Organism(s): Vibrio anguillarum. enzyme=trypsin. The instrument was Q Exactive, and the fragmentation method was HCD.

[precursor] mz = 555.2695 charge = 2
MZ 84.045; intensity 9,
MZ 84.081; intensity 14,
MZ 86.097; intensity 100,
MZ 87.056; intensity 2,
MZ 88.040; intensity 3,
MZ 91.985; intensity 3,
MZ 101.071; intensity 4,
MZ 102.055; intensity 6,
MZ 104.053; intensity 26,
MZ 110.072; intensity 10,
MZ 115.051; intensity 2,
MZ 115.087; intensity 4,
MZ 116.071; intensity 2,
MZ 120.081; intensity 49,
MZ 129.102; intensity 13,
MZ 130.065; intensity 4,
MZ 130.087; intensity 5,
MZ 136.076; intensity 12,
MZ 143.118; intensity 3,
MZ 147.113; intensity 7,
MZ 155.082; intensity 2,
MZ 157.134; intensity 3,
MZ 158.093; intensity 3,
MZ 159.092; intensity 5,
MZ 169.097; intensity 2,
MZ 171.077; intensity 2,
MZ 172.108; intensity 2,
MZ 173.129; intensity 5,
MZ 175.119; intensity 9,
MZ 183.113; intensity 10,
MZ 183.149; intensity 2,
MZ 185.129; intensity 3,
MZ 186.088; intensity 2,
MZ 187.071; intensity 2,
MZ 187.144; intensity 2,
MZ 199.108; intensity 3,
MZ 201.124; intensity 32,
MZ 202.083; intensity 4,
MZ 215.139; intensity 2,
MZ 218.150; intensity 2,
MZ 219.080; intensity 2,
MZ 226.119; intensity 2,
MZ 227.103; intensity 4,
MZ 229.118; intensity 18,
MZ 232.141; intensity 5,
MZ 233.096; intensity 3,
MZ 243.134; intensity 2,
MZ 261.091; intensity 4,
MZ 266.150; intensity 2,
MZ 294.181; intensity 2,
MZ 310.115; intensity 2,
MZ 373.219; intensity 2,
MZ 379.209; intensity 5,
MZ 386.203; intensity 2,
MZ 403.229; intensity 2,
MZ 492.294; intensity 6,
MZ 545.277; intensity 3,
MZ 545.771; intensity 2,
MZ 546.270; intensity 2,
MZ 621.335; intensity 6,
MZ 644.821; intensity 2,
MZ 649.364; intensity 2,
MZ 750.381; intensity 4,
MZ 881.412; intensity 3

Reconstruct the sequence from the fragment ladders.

Converting the precursor at m/z 555.2695 (2+) to neutral mass gives 1108.524 Da.

Start at 19.018 (water plus a proton) and follow the y series from the C-terminus:
y1 175.119: +156.101 = R
y2 232.141: +57.022 = G
y3 379.209: +147.068 = F
y4 492.294: +113.085 = L/I
y5 621.335: +129.041 = E
y6 750.381: +129.046 = E
y7 881.412: +131.031 = M
End of the y ladder to MH+: 228.12 = a gap consistent with D + L/I, or E + V

Combined: <228.12>MEELFGR. These steps give only the mass of each gap. Any L could be I.

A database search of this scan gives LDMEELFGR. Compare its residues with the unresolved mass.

LD accounts for the 228.12 gap (calc. 228.111).
Its calculated mass is 1108.522 Da, and the precursor gives 1108.524.

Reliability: near certain, 99%
Labelled peaks: imm. E-H2O (84.045) | imm. L/I (86.097) | imm. D (88.040) | imm. E (102.055) | imm. M (104.053) | imm. F (120.081) | y1-NH3 (158.093) | y1 (175.119) | a2 (201.124) | int. EL-CO (215.139) | b2 (229.118) | y2 (232.141) | int. ME-CO (233.096) | int. EL (243.134) | int. ME (261.091) | y3 (379.209) | y4 (492.294) | y5 (621.335) | y6 (750.381) | y7 (881.412)